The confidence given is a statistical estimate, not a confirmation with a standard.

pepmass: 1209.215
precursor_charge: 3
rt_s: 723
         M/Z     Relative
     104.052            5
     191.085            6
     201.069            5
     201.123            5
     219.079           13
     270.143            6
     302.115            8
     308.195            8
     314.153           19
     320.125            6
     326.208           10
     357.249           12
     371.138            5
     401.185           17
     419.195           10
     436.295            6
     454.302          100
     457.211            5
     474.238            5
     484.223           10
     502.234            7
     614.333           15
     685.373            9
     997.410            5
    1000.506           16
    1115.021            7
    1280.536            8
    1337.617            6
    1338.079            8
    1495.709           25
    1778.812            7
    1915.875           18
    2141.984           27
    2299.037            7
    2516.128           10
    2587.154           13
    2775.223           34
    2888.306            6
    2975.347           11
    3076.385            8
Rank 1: MSLSMTSITSASEASPEHGPEPGPEDSVEAC(+57.02)PPIK
Confidence: 0.99
Molecular formula: C151H241N39O58S3; Calculated mass: 3624.6270 Da; Cleavages seen: 19 of 34; Precursor neutral mass: 3624.623 Da
Matched peaks: 454.302 y(4) | 2775.223 y(27) | 2141.984 y(20) | 1495.709 y(14) | 314.153 b(3)-H2O | 1915.875 y(18) | 401.185 b(4)-H2O | 1000.506 y(9) | 614.333 y(5) | 219.079 b(2) | 2587.154 y(25) | 357.249 y(3) | 2975.347 y(29) | 419.195 b(4) | 2516.128 y(24) | 685.373 y(6) | 3076.385 y(30) | 308.195 int(PPI) | 302.115 int(SMT-H2O) | 1778.812 y(17) | 1115.021 y(21)²⁺ | 191.085 a(2) | 2888.306 y(28) | 1337.617 y(26)²⁺ | 320.125 int(SMT) | 201.069 b(2)-H2O | 201.123 int(SL) | 104.052 Imm-M

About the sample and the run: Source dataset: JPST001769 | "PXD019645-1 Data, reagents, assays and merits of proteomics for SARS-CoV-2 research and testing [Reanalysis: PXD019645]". The protease used was trypsin. Instrument used: Orbitrap Fusion Lumos.